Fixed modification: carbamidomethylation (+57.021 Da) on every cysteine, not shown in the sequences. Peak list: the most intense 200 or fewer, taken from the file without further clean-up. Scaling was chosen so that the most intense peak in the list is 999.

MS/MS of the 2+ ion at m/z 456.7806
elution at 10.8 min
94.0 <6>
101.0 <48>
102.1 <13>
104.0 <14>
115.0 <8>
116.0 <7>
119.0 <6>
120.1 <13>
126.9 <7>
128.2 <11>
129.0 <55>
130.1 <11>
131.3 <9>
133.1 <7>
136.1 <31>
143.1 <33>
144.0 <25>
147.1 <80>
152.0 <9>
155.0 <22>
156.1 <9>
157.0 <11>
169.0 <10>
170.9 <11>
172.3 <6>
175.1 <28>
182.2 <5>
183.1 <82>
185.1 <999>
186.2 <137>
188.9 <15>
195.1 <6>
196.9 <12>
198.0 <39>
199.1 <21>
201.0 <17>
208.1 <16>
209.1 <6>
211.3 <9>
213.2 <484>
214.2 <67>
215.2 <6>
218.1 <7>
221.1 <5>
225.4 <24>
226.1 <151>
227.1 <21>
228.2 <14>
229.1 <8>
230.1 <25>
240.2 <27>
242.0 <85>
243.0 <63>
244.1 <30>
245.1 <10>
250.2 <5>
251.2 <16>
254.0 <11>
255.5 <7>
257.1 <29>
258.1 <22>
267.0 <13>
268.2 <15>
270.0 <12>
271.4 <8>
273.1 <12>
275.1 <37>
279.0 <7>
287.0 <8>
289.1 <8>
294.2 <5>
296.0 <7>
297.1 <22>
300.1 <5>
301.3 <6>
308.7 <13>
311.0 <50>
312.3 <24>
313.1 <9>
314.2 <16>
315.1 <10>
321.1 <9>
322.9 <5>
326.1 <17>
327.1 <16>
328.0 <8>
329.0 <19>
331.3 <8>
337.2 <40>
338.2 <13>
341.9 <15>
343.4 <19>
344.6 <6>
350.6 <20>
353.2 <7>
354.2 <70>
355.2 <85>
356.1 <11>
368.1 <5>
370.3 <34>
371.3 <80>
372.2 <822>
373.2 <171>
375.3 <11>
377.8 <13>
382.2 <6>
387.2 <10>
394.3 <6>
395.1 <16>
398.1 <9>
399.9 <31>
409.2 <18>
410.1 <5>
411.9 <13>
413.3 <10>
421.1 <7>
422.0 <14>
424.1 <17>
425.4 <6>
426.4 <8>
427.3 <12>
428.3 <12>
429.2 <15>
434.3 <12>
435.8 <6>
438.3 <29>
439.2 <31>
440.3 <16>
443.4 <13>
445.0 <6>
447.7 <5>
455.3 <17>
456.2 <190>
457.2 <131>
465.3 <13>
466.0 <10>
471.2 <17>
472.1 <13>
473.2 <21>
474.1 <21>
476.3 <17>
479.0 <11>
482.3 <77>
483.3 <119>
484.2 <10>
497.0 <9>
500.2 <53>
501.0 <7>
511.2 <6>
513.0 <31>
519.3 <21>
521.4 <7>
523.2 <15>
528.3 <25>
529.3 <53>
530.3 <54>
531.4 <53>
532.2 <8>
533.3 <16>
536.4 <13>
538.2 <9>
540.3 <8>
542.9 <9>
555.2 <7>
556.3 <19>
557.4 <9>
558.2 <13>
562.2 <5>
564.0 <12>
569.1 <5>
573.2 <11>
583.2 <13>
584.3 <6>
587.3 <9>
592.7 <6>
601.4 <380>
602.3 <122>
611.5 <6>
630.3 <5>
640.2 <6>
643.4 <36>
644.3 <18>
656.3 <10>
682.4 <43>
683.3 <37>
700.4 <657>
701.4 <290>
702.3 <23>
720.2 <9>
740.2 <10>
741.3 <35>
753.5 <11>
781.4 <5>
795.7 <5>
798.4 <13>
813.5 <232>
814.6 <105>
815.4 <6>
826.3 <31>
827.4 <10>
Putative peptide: VLVTQPQK (0.99)
Chemical formula: C41H73N11O12
Calculated mass: 911.5440 Da
Precursor error: +2.9 ppm
Share of listed intensity explained: 58%
Organism: Homo sapiens
Precursor neutral mass: 911.547 Da
Residues the ladder does not order: none
Identified fragments: 147.1 y1, 185.1 a2, 213.2 b2, 257.1 y2-H2O, 275.1 y2, 312.3 b3, 354.2 y3-H2O, 355.2 y3-NH3, 356.1 y3-NH3 isotope, 372.2 y3, 373.2 y3 isotope, 482.3 y4-H2O, 483.3 y4-NH3, 484.2 y4-NH3 isotope, 500.2 y4, 601.4 y5, 602.3 y5 isotope, 682.4 y6-H2O, 700.4 y6, 701.4 y6 isotope, 813.5 y7, 814.6 y7 isotope

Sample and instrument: Taxon: Homo sapiens. Cryosections lysed in SDS buffer with sonication, reduced (TCEP), alkylated (IAA), S-Trap trypsin digestion; nano-LC C18 120 min gradient, DIA acquisition on Orbitrap with iRT standards; MaxQuant library-based LFQ. Sample conditions: material: skeletal muscle biopsy; clinical group: healthy (no neuromuscular disorder); extract: whole tissue protein lysate, tryptic digest. Proteins were subjected to digestion with trypsin. Run on Orbitrap Fusion Lumos, fragmented with HCD. MS2 resolution: low (0.5 m/z tolerance).